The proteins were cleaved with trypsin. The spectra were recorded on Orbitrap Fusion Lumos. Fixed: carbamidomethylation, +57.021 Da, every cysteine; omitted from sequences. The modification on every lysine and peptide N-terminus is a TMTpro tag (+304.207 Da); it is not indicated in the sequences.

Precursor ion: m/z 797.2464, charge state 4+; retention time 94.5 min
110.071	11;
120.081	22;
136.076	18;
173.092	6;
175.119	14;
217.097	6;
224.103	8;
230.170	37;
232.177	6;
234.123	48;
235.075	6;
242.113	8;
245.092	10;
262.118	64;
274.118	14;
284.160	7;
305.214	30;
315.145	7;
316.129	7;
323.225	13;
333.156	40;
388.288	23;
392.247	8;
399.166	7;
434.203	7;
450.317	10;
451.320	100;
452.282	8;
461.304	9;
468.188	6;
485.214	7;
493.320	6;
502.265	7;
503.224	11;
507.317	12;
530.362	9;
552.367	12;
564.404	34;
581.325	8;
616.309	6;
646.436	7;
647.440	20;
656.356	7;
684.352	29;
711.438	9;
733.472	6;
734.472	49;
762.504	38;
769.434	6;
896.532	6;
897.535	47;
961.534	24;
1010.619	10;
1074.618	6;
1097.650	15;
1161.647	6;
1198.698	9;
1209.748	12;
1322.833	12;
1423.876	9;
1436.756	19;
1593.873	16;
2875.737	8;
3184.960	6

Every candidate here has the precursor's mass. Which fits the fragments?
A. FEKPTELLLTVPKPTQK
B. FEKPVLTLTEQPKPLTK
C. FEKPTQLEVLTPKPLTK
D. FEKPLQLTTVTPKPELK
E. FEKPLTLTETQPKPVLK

Pick B, FEKPVLTLTEQPKPLTK. Matched b and y fragment ions: 4 for A, 10 for B, 8 for C, 5 for D and 5 for E.

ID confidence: firm
Peak labels: immonium F (120.08); intact tag (305.21); y1 (451.32); b1 (452.28); b3++ (507.32); y2 (552.37); b2 (581.33); y6++ (646.44); y3-H2O (647.44); y4 (762.50); b5 (1209.75); b6 (1322.83); b7 (1423.88)